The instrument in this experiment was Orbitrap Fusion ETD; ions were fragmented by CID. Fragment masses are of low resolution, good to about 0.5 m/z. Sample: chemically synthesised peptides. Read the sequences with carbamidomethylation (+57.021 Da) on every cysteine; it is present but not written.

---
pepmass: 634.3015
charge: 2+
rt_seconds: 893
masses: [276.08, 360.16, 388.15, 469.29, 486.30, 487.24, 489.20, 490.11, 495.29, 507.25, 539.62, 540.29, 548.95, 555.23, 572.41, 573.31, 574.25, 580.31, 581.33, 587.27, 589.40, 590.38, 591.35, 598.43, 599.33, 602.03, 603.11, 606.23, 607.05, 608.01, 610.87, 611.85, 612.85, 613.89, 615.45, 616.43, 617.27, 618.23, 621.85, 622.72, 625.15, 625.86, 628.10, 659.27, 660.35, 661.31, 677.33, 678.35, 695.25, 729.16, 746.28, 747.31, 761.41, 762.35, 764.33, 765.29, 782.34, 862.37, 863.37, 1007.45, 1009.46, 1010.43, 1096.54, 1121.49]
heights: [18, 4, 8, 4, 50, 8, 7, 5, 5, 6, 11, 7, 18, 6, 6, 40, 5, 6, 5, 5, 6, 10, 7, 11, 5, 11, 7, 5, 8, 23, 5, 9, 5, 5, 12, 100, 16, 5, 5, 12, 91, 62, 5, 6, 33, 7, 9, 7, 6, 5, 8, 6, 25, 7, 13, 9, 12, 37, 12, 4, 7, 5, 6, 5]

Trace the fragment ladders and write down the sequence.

Precursor m/z 634.3015, charge 2+, neutral mass 1266.588 Da.

Stepping through the y ions from the C-terminus, beginning from water plus a proton (19.018):
y ion 486.30: +467.28 = a gap, left open
y ion 573.31: +87.01 = S
y ion 660.35: +87.04 = S
y ion 761.41: +101.06 = T
y ion 862.37: +100.96 = T
y ion 1009.46: +147.09 = F
y ion 1096.54: +87.08 = S
Step from the final y ion to the whole peptide (MH+): 171.06 = a mass that would fit G + N

The b ions, taken from the N-terminus, build up from a proton (1.007):
b ion 507.25: +506.24 = a gap, left open
b ion 695.25: +188.00 = a mass that would fit G + M, or S + T
b ion 782.34: +87.09 = S
b ion 1007.45: +225.11 = a mass that would fit K/Q + P
b ion 1121.49: +114.04 = N
Subtract the last b ion from the whole peptide (MH+, less water): 128.10 = K/Q

Together the steps give <171.06>SFTTSS<225.11>N(K/Q), with each open stretch written as its mass.

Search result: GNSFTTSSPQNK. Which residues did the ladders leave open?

GN weighs 171.064, for the gap of 171.06.
PQ weighs 225.111, for the gap of 225.11.
Its calculated mass is 1266.584 Da, and the precursor gives 1266.588.

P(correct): 0.99
Peak labels: 388.15 b4-H2O; 469.29 y4-NH3; 486.30 y4; 487.24 y4 isotope; 489.20 b5-H2O; 507.25 b5; 548.95 y10^2+; 555.23 y5-H2O; 573.31 y5; 574.25 y5 isotope; 580.31 a6; 625.15 precursor-H2O^2+; 660.35 y6; 661.31 y6 isotope; 677.33 b7-H2O; 695.25 b7; 761.41 y7; 762.35 y7 isotope; 764.33 b8-H2O; 782.34 b8; 862.37 y8; 863.37 y8 isotope; 1007.45 b10; 1009.46 y9; 1010.43 y9 isotope; 1096.54 y10; 1121.49 b11